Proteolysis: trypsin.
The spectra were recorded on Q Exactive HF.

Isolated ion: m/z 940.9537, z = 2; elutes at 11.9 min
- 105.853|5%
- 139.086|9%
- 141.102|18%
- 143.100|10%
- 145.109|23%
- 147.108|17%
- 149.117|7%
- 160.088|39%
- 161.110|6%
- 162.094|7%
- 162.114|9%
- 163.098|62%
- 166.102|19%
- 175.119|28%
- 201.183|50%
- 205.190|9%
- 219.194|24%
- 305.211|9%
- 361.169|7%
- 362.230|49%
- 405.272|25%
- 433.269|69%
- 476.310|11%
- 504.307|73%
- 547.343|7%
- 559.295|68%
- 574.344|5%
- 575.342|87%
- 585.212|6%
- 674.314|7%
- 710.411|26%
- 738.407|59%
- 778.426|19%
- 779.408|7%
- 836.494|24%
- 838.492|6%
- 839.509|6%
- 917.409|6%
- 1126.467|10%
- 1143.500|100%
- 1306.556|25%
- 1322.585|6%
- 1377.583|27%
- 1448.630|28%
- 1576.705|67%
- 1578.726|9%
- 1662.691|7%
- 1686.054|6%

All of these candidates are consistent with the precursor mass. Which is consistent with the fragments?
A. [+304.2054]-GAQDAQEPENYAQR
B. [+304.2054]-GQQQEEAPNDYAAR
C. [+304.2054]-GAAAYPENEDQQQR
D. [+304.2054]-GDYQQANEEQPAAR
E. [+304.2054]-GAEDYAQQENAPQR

Best fit: C
The matched b and y ions number 5 for A, 2 for B, 14 for C, 2 for D and 5 for E.

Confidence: 99%
Fragment matches: y_9 = 1143.500 | b_4 = 575.342 | b_3 = 504.307 | b_2 = 433.269 | y_4 = 559.295 | b_5 = 738.407 | b_1 = 362.230 | y_12 = 1448.630 | y_1 = 175.119 | y_11 = 1377.583 | a_5 = 710.411 | y_10 = 1306.556 | a_2 = 405.272 | a_3 = 476.310 | y_9-17 = 1126.467 | b_12 = 1578.726 | whole tag = 305.211 | y_5 = 674.314 | PENED internal = 585.212 | y_7 = 917.409